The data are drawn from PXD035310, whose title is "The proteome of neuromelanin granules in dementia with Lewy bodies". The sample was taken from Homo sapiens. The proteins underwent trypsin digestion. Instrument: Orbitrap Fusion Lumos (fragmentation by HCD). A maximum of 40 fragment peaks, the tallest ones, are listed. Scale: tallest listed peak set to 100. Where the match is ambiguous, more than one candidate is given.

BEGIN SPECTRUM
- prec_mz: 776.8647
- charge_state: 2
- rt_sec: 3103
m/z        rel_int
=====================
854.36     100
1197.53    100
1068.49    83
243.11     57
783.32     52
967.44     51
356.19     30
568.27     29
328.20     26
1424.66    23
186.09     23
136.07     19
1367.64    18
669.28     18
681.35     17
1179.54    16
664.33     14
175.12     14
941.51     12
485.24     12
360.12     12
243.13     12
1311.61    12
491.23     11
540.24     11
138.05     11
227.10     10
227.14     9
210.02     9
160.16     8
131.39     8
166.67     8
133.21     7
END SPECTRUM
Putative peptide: (+57.02)-AGGIETIANEYSDR (confidence 0.90)
Mods: carbamidomethylation on the N-terminus
Molecular formula: C64H101N19O26
Calculated monoisotopic mass: 1551.7165 Da
Explained intensity: 83%
Precursor neutral mass: 1551.715 Da
Order taken from the database: Y11-D13
Marked peaks: 136.07 Y immonium; 175.12 y1; 186.09 b2; 243.11 b3; 243.13 int IE; 328.20 a4; 356.19 b4; 485.24 b5; 540.24 y4; 568.27 b6-H2O; 669.28 y5; 681.35 b7-H2O; 783.32 y6; 854.36 y7; 967.44 y8; 1068.49 y9; 1197.53 y10; 1367.64 y12; 1424.66 y13